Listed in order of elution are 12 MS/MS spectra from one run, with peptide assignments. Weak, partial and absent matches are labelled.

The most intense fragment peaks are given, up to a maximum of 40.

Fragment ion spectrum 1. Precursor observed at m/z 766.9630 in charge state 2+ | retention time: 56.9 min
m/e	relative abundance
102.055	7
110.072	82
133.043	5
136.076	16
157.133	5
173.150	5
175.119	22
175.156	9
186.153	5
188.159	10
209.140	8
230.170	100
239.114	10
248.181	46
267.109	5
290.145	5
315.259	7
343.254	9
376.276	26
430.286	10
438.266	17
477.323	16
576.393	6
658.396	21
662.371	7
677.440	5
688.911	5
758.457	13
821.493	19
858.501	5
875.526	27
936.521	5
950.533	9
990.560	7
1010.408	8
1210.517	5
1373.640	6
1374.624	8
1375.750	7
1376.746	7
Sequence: [TMT6plex]-LSIN[Deamidated]TQNK[TMT6plex]R [0.99]
Mass error: +1.7 ppm
Matched intensity: 38%
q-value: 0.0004
Matched peaks: 175.119 is y1 | 230.170 is tag ion | 315.259 is a1 | 343.254 is b1 | 430.286 is b2 | 438.266 is y5^2 | 658.396 is b4 | 858.501 is y5-NH3 | 875.526 is y5 | 990.560 is y6

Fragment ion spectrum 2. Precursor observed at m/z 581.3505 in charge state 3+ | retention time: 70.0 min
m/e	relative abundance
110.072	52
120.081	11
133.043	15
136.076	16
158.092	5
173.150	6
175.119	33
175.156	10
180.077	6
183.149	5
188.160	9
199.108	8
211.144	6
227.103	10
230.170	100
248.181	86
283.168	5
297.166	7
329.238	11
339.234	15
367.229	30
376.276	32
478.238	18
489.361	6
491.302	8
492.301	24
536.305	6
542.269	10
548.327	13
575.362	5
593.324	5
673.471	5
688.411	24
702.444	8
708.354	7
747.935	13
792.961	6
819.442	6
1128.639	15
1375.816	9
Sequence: [TMT6plex]-ISEGSHDIALIK[TMT6plex] with an M+1 precursor [0.60]
Matched peaks: 110.072 is H immonium | 230.170 is tag ion | 376.276 is y1 | 478.238 is b7^2 | 489.361 is y2 | 673.471 is y4

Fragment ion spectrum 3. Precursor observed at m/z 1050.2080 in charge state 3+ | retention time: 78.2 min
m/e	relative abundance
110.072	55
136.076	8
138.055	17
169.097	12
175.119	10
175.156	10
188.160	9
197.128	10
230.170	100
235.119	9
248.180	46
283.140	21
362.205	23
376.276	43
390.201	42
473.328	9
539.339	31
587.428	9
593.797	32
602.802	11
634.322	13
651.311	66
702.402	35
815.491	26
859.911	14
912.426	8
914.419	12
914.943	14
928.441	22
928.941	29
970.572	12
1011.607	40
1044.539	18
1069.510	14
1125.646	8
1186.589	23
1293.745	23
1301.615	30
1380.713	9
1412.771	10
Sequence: [TMT6plex]-C[Carbamidomethyl]PFPSRPDN[Deamidated]GFVNHPANPVLYYK[TMT6plex] [0.99]
Mass error: +0.5 ppm
Matched intensity: 80%
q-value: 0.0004
Matched peaks: 110.072 is H immonium | 136.076 is Y immonium | 169.097 is int PA | 197.128 is int PV | 230.170 is tag ion | 235.119 is int HP | 283.140 is int PAN | 362.205 is a1 | 376.276 is y1 | 390.201 is b1 | 539.339 is y2 | 593.797 is b8^2 | 634.322 is b3 | 651.311 is b9^2 | 702.402 is y3 | 815.491 is y4 | 859.911 is b13^2 | 928.441 is b14^2 | 928.941 is b14^2 isotope | 1011.607 is y6 | 1044.539 is prec-NH3^3 | 1069.510 is b17^2 | 1125.646 is y7 | 1186.589 is b8 | 1293.745 is y9 | 1301.615 is b9

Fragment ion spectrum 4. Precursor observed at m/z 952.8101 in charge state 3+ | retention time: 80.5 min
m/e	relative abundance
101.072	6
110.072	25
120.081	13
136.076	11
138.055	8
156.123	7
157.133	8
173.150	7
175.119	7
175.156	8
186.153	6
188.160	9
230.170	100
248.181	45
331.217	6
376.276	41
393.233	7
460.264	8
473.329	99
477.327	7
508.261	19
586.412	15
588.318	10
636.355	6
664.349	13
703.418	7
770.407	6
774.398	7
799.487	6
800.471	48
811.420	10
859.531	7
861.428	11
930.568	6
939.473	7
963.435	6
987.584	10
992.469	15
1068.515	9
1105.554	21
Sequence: [TMT6plex]-SQ[Deamidated]VSLSLSSVTSEDTATYYC[Carbamidomethyl]AK[TMT6plex] [0.25]; else [TMT6plex]-SQVSLSLSSVTTDDTATYYC[Carbamidomethyl]AK[TMT6plex] with an M+1 precursor [0.15]; else [TMT6plex]-SQVSLSLSSVTSEDTATYYC[Carbamidomethyl]AK[TMT6plex] with an M+1 precursor [0.15]
Matched peaks for the leading candidate: 136.076 is Y immonium | 230.170 is tag ion | 376.276 is y1 | 770.407 is y4 | 1105.554 is y7

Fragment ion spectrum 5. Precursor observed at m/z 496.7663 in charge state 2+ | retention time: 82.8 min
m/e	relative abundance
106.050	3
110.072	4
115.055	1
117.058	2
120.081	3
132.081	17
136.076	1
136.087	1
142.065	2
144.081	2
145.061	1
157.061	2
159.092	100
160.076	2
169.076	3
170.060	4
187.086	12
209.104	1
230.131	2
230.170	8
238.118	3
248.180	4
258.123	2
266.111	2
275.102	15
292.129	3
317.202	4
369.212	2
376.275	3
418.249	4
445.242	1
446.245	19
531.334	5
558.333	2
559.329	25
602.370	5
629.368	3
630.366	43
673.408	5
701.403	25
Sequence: [TMT6plex]-SELAAWS [0.98]
Mass error: +0.3 ppm
Matched intensity: 73%
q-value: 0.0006
Matched peaks: 106.050 is y1 | 159.092 is W immonium | 230.131 is int AW-CO | 230.170 is tag ion | 258.123 is int AW | 292.129 is y2 | 317.202 is b1 | 418.249 is a2 | 446.245 is b2 | 531.334 is a3 | 559.329 is b3 | 602.370 is a4 | 630.366 is b4 | 673.408 is a5 | 701.403 is b5

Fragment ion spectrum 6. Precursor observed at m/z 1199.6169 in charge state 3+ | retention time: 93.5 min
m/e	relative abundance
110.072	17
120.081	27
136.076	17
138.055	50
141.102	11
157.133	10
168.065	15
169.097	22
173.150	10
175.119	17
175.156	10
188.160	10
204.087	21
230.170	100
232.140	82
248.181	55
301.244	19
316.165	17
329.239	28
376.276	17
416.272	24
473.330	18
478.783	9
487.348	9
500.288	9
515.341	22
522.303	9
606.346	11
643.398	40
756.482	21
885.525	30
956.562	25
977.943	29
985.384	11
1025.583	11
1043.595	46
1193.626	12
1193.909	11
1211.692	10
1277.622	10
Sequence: [TMT6plex]-VSVQLEASPAFLAVPEK[TMT6plex]EQETYCICGNGR [0.90]
Mass error: -3.7 ppm
Matched intensity: 65%
Matched peaks: 120.081 is F immonium | 136.076 is Y immonium | 141.102 is int PA-CO | 169.097 is int PA | 175.119 is y1 | 230.170 is tag ion | 232.140 is y2 | 301.244 is a1 | 316.165 is int PAF | 329.239 is b1 | 416.272 is b2 | 487.348 is a3 | 500.288 is int PAFLA | 515.341 is b3 | 643.398 is b4 | 756.482 is b5 | 885.525 is b6 | 956.562 is b7 | 1025.583 is b8-H2O | 1043.595 is b8 | 1193.626 is prec-H2O^3 | 1211.692 is b10

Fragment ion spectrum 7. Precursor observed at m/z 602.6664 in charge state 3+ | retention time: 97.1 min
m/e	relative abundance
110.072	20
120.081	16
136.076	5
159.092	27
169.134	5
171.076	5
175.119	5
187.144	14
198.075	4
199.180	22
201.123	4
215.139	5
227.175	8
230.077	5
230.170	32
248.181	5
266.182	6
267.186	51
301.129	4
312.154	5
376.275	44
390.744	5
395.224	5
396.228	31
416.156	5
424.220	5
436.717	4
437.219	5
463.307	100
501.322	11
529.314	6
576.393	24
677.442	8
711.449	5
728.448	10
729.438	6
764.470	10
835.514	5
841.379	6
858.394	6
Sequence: LLDNWDTLASTLSK[TMT6plex] [0.99]
Mass error: +0.0 ppm
Matched intensity: 60%
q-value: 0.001
Matched peaks: 159.092 is W immonium | 187.144 is int TL-CO | 199.180 is a2 | 201.123 is int LS | 215.139 is int TL | 227.175 is b2 | 230.077 is int DN | 230.170 is tag ion | 301.129 is int NW | 376.275 is y1 | 416.156 is int DNW | 463.307 is y2 | 576.393 is y3 | 677.442 is y4 | 764.470 is y5 | 835.514 is y6 | 841.379 is b7-NH3 | 858.394 is b7

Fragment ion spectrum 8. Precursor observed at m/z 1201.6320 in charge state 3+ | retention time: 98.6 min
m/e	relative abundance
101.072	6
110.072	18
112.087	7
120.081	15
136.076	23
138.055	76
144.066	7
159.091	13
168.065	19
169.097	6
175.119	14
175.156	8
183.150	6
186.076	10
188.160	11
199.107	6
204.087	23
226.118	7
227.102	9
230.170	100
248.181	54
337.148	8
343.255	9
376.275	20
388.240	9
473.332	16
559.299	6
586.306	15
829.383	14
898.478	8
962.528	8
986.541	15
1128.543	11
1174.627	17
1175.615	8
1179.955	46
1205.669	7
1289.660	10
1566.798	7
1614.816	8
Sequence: [TMT6plex]-GM[Oxidation]TDQDGLEPIIDK[TMT6plex]PLDDYLPLEMVGPR with an M+1 precursor [0.85]
Matched intensity: 44%
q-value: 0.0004
Matched peaks: 101.072 is Q immonium | 112.087 is R-NH3 immonium | 136.076 is Y immonium | 175.119 is y1 | 230.170 is tag ion | 559.299 is y5 | 586.306 is b4-CH4SO | 829.383 is b6-CH4SO | 898.478 is y8 | 986.541 is y15^2 | 1174.627 is y10 | 1179.955 is prec-CH4SO^3 | 1205.669 is y19^2 | 1289.660 is y11 | 1614.816 is y14

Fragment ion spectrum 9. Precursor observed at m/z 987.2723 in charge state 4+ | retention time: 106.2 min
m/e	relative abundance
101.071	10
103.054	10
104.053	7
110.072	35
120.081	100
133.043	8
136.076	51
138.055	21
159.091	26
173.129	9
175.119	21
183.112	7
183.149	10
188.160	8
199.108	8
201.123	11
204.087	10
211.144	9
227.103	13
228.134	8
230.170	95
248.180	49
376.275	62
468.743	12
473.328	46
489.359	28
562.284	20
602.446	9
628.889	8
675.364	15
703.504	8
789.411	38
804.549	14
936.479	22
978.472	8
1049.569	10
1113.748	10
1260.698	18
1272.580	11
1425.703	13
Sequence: [TMT6plex]-MSNINFLNFDPPIEEFHQHYEPLVTTLIK[TMT6plex] with an M+1 precursor [0.90]
Matched intensity: 73%
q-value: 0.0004
Matched peaks: 101.071 is Q immonium | 104.053 is M immonium | 110.072 is H immonium | 120.081 is F immonium | 136.076 is Y immonium | 173.129 is int VT-CO | 183.112 is int VT-H2O | 183.149 is int PI-CO | 199.108 is int EP-CO | 201.123 is int VT | 211.144 is int PI | 227.103 is int EP | 228.134 is int NI | 230.170 is tag ion | 376.275 is y1 | 489.359 is y2 | 562.284 is b3 | 602.446 is y3 | 675.364 is b4 | 703.504 is y4 | 789.411 is b5 | 804.549 is y5 | 936.479 is b6 | 1049.569 is b7 | 1113.748 is y8 | 1260.698 is y19^2 | 1425.703 is b10

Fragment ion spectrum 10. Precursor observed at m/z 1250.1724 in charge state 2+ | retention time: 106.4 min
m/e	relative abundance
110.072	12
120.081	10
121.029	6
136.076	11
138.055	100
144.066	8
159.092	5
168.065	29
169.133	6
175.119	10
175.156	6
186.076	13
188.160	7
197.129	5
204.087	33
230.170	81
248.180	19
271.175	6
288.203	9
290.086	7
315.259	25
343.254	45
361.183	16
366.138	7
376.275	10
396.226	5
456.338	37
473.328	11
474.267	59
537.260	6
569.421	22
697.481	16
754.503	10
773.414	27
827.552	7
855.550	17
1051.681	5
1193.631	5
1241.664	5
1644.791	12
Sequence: [TMT6plex]-ILLQGTPVAQMTEDAIDGERL [0.99]
Mass error: +2.0 ppm
Matched intensity: 54%
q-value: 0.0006
Matched peaks: 169.133 is int PV-CO | 197.129 is int PV | 230.170 is tag ion | 271.175 is y2-NH3 | 288.203 is y2 | 315.259 is a1 | 343.254 is b1 | 396.226 is int PVAQ | 456.338 is b2 | 474.267 is y4 | 569.421 is b3 | 697.481 is b4 | 754.503 is b5 | 773.414 is y7 | 827.552 is a6 | 855.550 is b6 | 1241.664 is prec-NH3^2 | 1644.791 is y15

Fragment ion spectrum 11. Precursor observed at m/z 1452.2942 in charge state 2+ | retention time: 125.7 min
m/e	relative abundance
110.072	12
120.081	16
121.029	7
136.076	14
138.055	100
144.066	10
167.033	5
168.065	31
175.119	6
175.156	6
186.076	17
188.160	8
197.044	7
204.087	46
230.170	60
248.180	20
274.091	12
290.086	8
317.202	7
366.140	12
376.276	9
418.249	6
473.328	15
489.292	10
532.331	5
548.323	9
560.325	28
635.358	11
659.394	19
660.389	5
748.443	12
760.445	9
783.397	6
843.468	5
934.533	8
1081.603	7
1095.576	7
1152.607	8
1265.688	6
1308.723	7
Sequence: [TMT6plex]-STAAVTTYAGIITDQVFSVLSGK[TMT6plex]D with an M+1 precursor [0.99]
Matched intensity: 43%
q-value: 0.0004
Matched peaks: 120.081 is F immonium | 136.076 is Y immonium | 230.170 is tag ion | 317.202 is b1 | 418.249 is b2 | 489.292 is b3 | 532.331 is a4 | 548.323 is y3 | 560.325 is b4 | 635.358 is y4 | 659.394 is b5 | 748.443 is y5 | 760.445 is b6 | 843.468 is b7-H2O | 934.533 is y7 | 1081.603 is y8 | 1095.576 is b9 | 1152.607 is b10 | 1265.688 is b11 | 1308.723 is y10

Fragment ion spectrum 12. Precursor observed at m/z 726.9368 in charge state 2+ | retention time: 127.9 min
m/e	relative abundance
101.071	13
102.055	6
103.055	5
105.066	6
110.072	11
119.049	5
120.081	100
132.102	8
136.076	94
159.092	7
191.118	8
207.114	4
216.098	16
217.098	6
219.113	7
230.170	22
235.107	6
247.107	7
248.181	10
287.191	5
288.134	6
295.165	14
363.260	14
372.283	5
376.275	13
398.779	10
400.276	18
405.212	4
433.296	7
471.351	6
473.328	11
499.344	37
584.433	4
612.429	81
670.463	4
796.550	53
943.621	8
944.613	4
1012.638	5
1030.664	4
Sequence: [TMT6plex]-GLVLIAFSQYL [0.99]
Mass error: -0.0 ppm
Matched intensity: 80%
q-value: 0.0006
Matched peaks: 101.071 is Q immonium | 120.081 is F immonium | 132.102 is y1 | 136.076 is Y immonium | 191.118 is int AF-CO | 207.114 is int FS-CO | 216.098 is int SQ | 217.098 is int FS-H2O | 219.113 is int AF | 230.170 is tag ion | 235.107 is int FS | 287.191 is b1 | 295.165 is y2 | 372.283 is a2 | 400.276 is b2 | 405.212 is y3-H2O | 471.351 is a3 | 499.344 is b3 | 584.433 is a4 | 612.429 is b4 | 796.550 is b6 | 943.621 is b7 | 1012.638 is b8-H2O

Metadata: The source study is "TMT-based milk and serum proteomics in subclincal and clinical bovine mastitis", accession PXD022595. Sample source (organism): Bos taurus. Sample conditions: material: serum. The digest was prepared with trypsin. What were the spectra measured on? Q Exactive.